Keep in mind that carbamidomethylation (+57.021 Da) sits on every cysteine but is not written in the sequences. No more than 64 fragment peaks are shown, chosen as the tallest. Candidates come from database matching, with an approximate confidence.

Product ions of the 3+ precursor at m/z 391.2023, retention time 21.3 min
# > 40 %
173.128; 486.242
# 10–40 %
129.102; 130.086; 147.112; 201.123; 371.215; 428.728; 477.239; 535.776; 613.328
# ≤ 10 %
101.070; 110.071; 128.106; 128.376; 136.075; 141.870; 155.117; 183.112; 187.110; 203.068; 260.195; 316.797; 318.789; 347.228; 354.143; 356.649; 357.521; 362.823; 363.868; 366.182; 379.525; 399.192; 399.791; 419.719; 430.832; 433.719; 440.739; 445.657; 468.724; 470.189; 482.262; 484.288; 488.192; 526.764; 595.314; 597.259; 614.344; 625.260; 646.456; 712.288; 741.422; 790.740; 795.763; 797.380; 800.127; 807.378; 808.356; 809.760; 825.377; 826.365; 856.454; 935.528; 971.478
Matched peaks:
mz,ion
147.112,y1
260.195,y2
347.228,y3
484.288,y4
613.328,y5
741.422,y6
371.215,y6^2
856.454,y7
428.728,y7^2
971.478,y8
486.242,y8^2
535.776,y9^2
357.521,y9^3
201.123,b2
825.377,b7
129.102,y1-H2O
130.086,y1-NH3
595.314,y5-H2O
419.719,y7-H2O^2
477.239,y8-H2O^2
183.112,b2-H2O
173.128,a2
797.380,a7
110.071,immonium H
Peptide matches:
  TVDDKEHSIK 99%
Calculated monoisotopic mass: 1170.5881 Da
Bonds covered: 9 of 9
From protein: Complement factor B (CFB, P00751)
Position in protein: 529-538
Species: Homo sapiens

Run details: Species sampled: Homo sapiens. For these spectra the fragmentation method was HCD.